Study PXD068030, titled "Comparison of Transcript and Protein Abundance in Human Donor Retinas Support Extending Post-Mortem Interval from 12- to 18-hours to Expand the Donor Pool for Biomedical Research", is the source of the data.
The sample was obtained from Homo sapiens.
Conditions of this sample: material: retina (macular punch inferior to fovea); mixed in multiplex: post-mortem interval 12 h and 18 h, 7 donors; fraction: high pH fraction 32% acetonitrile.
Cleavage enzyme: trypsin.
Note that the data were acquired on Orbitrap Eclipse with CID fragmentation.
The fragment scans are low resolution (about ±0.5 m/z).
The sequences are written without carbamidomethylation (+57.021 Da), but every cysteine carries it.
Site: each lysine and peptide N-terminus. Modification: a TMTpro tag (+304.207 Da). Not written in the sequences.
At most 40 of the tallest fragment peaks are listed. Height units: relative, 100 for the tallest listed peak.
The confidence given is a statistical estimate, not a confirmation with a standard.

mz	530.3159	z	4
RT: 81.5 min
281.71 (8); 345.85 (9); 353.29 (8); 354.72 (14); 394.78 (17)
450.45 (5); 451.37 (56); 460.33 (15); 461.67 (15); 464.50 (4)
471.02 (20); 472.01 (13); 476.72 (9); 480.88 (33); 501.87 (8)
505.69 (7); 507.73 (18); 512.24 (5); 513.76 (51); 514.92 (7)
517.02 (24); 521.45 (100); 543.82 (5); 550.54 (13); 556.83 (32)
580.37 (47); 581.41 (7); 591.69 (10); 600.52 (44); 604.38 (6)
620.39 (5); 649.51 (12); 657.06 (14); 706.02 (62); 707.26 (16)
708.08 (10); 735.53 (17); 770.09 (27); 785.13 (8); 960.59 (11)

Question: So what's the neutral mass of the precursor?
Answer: 2117.234 Da, which is the difference m/z − 1.00728 multiplied by 4.

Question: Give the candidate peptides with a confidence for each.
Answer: GELTTLIHQLQEK 99%

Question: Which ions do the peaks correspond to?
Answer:
mz,ion
451.37,y1 +K
580.37,y2 +E
354.72,y3^2+ +Q
543.82,y6^2+ +HQL
600.52,y7^2+ +I
657.06,y8^2+ +L
505.69,y10^3+ +TT
604.38,b3 +GEL
460.33,b6^2+ +TTL
517.02,b7^2+ +I
649.51,b9^2+ +HQ
706.02,b10^2+ +L
770.09,b11^2+ +Q
581.41,y2 iso1

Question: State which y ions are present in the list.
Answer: y1, y2, y3, y6, y7, y8 and y10.